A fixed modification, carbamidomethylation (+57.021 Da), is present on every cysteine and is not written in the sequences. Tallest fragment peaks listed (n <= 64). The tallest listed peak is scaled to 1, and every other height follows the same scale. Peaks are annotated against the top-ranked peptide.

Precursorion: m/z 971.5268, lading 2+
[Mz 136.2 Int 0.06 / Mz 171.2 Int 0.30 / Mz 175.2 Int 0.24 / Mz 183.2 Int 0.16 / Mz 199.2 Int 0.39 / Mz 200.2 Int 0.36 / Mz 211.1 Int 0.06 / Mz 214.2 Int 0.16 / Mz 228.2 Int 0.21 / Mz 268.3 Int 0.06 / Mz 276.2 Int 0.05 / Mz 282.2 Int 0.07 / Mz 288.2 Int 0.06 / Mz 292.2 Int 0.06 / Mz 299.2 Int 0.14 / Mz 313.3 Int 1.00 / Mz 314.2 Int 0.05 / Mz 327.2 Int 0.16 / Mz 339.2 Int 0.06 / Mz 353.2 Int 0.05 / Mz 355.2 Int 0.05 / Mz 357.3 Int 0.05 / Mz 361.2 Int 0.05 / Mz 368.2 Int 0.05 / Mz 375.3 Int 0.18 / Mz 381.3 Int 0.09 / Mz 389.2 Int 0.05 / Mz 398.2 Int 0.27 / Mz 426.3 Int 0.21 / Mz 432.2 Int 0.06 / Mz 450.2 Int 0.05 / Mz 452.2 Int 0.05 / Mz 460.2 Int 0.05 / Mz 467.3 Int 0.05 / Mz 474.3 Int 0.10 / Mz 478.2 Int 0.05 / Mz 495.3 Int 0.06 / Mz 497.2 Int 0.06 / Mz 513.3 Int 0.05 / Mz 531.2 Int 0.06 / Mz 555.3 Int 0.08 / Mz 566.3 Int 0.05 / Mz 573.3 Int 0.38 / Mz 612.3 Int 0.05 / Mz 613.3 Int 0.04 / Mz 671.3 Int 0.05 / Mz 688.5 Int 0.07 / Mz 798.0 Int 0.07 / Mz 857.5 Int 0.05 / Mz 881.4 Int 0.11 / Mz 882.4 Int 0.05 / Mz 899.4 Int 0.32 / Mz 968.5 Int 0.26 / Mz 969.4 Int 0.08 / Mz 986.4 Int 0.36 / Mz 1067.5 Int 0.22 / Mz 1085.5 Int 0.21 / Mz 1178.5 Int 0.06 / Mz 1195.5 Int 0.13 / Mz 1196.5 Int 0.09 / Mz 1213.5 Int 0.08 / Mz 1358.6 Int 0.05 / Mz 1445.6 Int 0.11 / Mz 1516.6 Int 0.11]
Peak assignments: 175.2 (y1) | 288.2 (y2) | 375.3 (y3) | 474.3 (y4) | 573.3 (y5) | 688.5 (y6) | 899.4 (y8) | 986.4 (y9) | 1085.5 (y10) | 1213.5 (y11) | 1445.6 (y13) | 1516.6 (y14) | 199.2 (b2) | 313.3 (b3) | 426.3 (b4) | 497.2 (b5) | 566.3 (b6) | 857.5 (b8) | 357.3 (y3-H2O) | 555.3 (y5-H2O) | 671.3 (y6-NH3) | 881.4 (y8-H2O) | 968.5 (y9-H2O) | 1067.5 (y10-H2O) | 1195.5 (y11-H2O) | 1358.6 (y12-H2O) | 171.2 (a2) | 398.2 (a4) | 136.2 (imm(Y)) | 969.4 (y9-H2O isotope) | 1196.5 (y11-H2O isotope)
What it could be:
1. VVNIAS[-18.0106]YQVSPNDVVSIR, favoured
Precursor neutral mass: 1941.039 Da

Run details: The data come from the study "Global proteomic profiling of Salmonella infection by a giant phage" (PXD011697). The biological material was derived from Salmonella phage SPN3US. Recorded for this sample: material: cells; medium: M9CA medium with glucose. Proteins were digested with trypsin. Spectrometer: Orbitrap Fusion Lumos. The fragment scans are low resolution (about ±0.5 m/z).